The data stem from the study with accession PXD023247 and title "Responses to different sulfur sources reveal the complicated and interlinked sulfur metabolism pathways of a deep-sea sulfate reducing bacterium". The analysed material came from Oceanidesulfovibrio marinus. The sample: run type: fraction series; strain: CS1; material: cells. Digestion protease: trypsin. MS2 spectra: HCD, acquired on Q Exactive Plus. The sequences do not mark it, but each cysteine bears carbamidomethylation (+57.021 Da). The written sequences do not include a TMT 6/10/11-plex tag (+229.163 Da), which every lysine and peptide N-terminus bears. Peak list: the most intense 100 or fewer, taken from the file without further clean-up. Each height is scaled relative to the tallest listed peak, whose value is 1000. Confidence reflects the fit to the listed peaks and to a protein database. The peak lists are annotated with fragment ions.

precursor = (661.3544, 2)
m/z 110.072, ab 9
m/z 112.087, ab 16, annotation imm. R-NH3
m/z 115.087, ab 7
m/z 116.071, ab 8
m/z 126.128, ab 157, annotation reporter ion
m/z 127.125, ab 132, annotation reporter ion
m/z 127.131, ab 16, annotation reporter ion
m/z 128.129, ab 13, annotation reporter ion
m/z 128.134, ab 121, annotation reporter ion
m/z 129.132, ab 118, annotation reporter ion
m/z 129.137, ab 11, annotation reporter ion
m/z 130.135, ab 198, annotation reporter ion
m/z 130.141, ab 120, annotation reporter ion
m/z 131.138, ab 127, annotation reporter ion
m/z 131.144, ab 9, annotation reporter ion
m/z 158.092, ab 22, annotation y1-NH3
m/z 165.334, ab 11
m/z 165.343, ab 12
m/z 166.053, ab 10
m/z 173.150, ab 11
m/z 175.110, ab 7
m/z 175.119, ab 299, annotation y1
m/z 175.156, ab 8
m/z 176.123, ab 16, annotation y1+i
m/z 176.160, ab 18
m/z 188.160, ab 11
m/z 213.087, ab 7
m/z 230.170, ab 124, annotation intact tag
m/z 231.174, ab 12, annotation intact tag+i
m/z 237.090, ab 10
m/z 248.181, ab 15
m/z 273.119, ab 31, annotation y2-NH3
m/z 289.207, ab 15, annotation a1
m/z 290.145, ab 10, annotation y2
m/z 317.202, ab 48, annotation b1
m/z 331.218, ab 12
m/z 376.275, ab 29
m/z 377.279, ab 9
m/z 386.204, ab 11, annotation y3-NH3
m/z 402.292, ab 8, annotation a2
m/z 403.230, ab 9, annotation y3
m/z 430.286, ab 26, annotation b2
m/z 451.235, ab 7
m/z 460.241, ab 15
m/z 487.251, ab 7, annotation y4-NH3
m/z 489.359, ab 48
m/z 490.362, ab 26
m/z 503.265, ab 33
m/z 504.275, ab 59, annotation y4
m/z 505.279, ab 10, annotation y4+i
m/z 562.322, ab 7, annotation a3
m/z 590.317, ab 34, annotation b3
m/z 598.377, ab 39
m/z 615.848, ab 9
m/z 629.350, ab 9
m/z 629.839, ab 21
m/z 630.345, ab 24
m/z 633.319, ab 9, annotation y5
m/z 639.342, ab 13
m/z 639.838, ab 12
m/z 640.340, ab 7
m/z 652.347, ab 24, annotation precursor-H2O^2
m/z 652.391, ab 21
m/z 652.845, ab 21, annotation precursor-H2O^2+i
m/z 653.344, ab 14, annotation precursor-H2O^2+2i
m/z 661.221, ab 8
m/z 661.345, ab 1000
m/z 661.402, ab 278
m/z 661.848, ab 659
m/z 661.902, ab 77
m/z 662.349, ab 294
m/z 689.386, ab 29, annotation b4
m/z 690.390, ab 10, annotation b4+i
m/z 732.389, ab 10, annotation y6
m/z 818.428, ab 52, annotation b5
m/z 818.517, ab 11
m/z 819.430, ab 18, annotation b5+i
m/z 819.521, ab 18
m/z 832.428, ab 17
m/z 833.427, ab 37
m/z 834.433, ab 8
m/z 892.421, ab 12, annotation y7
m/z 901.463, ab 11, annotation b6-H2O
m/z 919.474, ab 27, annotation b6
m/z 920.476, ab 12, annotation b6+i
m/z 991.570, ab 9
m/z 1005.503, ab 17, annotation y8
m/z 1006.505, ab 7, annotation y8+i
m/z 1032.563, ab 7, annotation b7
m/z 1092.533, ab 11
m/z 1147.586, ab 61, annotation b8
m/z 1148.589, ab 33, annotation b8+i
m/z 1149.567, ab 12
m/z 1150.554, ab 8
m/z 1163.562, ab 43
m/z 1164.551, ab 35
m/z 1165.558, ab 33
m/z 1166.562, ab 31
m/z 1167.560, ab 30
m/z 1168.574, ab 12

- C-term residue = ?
  Residue: arginine (R).

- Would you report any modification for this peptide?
  No modification to report.

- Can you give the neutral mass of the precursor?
  Taking the proton mass 1.00728 off the m/z and then multiplying by 2 gives 1320.694 Da.

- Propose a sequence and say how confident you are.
  SLCVETLDR
How sure: 99%

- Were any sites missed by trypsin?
  There are none.

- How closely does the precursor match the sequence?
  Theoretical m/z = 661.3528, thus error = +2.4 ppm.

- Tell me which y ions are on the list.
  y1, y2, y3, y4, y5, y6, y7 and y8.